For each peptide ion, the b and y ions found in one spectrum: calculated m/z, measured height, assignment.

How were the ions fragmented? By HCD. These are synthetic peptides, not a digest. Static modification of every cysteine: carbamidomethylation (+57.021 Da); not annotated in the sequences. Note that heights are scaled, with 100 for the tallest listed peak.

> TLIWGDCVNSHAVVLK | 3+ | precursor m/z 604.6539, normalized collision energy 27
147.113 ... 10 = y_1;
215.139 ... 65 = b_2;
260.197 ... 12 = y_2;
328.223 ... 11 = b_3;
359.265 ... 5 = y_3;
434.256 ... 2 = y_8++;
458.334 ... 3 = y_4;
514.302 ... 3 = b_4;
529.371 ... 3 = y_5;
563.805 ... 10 = y_10++;
621.319 ... 5 = y_11++;
649.830 ... 55 = y_12++;
666.430 ... 3 = y_6;
742.869 ... 100 = y_13++;
753.462 ... 3 = y_7;
799.411 ... 55 = y_14++;
867.505 ... 13 = y_8;
1298.652 ... 5 = y_12

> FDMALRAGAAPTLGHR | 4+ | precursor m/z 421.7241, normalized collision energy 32
156.593 ... 5 = y_2++;
175.119 ... 44 = y_1;
185.103 ... 5 = y_3++;
241.645 ... 7 = y_4++;
251.145 ... 2 = y_7+++;
263.103 ... 35 = b_2;
292.169 ... 2 = y_5++;
312.178 ... 13 = y_2;
340.696 ... 40 = y_6++;
369.199 ... 100 = y_3;
376.214 ... 2 = y_7++;
394.143 ... 3 = b_3;
431.716 ... 2 = b_8++;
467.234 ... 3 = b_9++;
482.283 ... 74 = y_4;
502.753 ... 1 = b_10++;
553.812 ... 4 = y_11++;
583.331 ... 66 = y_5;
610.355 ... 15 = y_12++;
645.873 ... 58 = y_13++;
680.384 ... 50 = y_6;
711.393 ... 2 = y_14++;
734.365 ... 2 = b_6;
751.421 ... 3 = y_7;
862.424 ... 3 = b_8;
879.480 ... 2 = y_9;
933.461 ... 10 = b_9;
950.517 ... 2 = y_10;
1004.498 ... 12 = b_10

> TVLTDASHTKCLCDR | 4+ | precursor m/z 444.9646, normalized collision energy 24
175.119 ... 6 = y_1;
201.123 ... 32 = b_2;
314.207 ... 1 = b_3;
416.526 ... 4 = y_10+++;
450.177 ... 4 = y_3;
454.868 ... 6 = y_11+++;
476.721 ... 4 = y_7++;
488.550 ... 25 = y_12+++;
526.245 ... 71 = y_13+++;
545.250 ... 6 = y_8++;
559.268 ... 3 = y_14+++;
563.261 ... 1 = y_4;
588.766 ... 10 = y_9++;
624.285 ... 23 = y_10++;
681.798 ... 100 = y_11++;
723.291 ... 14 = y_5;
732.322 ... 88 = y_12++;
788.864 ... 3 = y_13++;
851.386 ... 3 = y_6;
952.434 ... 3 = y_7

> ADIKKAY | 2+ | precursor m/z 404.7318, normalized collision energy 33
182.081 ... 61 = y_1;
187.071 ... 29 = b_2;
253.118 ... 7 = y_2;
255.158 ... 2 = y_4++;
300.155 ... 3 = b_3;
311.700 ... 76 = y_5++;
314.195 ... 3 = b_6++;
369.213 ... 36 = y_6++;
381.213 ... 66 = y_3;
428.250 ... 3 = b_4;
509.308 ... 100 = y_4;
556.345 ... 27 = b_5;
622.392 ... 21 = y_5;
627.382 ... 16 = b_6;
737.419 ... 10 = y_6

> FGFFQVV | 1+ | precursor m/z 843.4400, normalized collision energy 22
118.086 ... 2 = y_1;
345.213 ... 15 = y_3;
352.166 ... 12 = b_3;
492.282 ... 10 = y_4;
499.234 ... 8 = b_4;
627.293 ... 49 = b_5;
726.361 ... 100 = b_6

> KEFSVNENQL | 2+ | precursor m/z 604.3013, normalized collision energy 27
132.102 ... 24 = y_1;
258.145 ... 17 = b_2;
260.160 ... 22 = y_2;
374.203 ... 19 = y_3;
405.213 ... 53 = b_3;
417.703 ... 16 = b_7++;
474.725 ... 42 = b_8++;
492.245 ... 24 = b_4;
538.754 ... 66 = b_9++;
591.314 ... 100 = b_5;
617.289 ... 15 = y_5;
705.357 ... 64 = b_6;
716.357 ... 10 = y_6;
834.399 ... 88 = b_7;
948.442 ... 79 = b_8;
1076.501 ... 40 = b_9